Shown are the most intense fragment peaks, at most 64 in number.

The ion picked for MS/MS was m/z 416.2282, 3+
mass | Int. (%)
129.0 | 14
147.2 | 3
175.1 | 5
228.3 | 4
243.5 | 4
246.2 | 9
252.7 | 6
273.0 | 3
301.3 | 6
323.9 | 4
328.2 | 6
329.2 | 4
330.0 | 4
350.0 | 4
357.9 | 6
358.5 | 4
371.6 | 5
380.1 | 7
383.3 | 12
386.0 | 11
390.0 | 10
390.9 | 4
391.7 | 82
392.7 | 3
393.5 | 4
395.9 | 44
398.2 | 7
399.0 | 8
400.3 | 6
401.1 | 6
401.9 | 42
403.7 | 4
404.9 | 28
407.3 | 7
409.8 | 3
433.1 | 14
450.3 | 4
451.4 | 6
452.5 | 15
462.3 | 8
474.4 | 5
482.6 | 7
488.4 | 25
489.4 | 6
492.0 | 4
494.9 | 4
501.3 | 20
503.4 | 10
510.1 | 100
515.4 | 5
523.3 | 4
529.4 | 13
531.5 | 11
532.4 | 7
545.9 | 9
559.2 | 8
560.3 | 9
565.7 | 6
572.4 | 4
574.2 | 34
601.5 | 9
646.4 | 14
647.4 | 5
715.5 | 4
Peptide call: (+57.02)-KC(+57.02)SVNLANKR [50%] or K(+57.02)C(+57.02)SVNLANKR [40%]
Protein: Four and a half LIM domains protein 1 (Fhl1, P97447); Residues: 254-263; Protein's organism: Mus musculus; Neutral mass: 1245.663 Da
Fragment matches, taking the likeliest candidate: 175.1: y1+ | 328.2: b2-H2O+ | 433.1: b3+ | 451.4: y8++ | 488.4: y4+ | 489.4: y4+ iso1 | 531.5: y9++ | 601.5: y5+ | 646.4: b5+ | 647.4: b5+ iso1 | 715.5: y6+

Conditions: The sample originates from Mus musculus. Experimental condition: strain: C57BL/6J; material: soleus muscle; treatment: hypergravity. Enzyme used for proteolysis: trypsin. Measurements were performed with LTQ Orbitrap Elite as the instrument. MS2 resolution: low (0.5 m/z tolerance).